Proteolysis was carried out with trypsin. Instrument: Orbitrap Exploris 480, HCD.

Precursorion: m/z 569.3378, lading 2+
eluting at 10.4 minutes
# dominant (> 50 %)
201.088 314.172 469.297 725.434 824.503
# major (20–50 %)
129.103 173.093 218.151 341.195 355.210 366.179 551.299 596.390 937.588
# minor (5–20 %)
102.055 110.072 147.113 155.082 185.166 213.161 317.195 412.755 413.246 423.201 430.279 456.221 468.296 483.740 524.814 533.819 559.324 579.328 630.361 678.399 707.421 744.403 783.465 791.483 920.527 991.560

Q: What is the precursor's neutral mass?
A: In daltons, 1136.661, from (m/z − 1.00728) × 2.

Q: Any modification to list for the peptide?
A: No, nothing to report.

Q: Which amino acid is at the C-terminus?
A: K, lysine.

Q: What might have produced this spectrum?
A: AELVEKIHAK
How sure: 99%

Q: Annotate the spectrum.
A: {"725.434": "y6", "201.088": "b2", "824.503": "y7", "469.297": "y8++", "314.172": "b3", "937.588": "y8", "173.093": "a2", "355.210": "y3", "596.390": "y5", "218.151": "y2", "129.103": "y1-H2O", "468.296": "y4", "533.819": "y9++", "110.072": "imm H", "185.166": "internal LV-CO", "412.755": "y7++", "147.113": "y1", "707.421": "y6-H2O", "524.814": "y9-H2O++", "920.527": "b8", "783.465": "b7", "213.161": "internal LV", "991.560": "b9", "102.055": "imm E"}

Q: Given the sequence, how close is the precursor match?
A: The m/z calculates to 569.3350, so the error is +5.0 ppm.

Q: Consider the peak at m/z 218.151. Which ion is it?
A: The identity of the m/z 218.151 peak is y2: the last 2 residues (AK), charge 1+.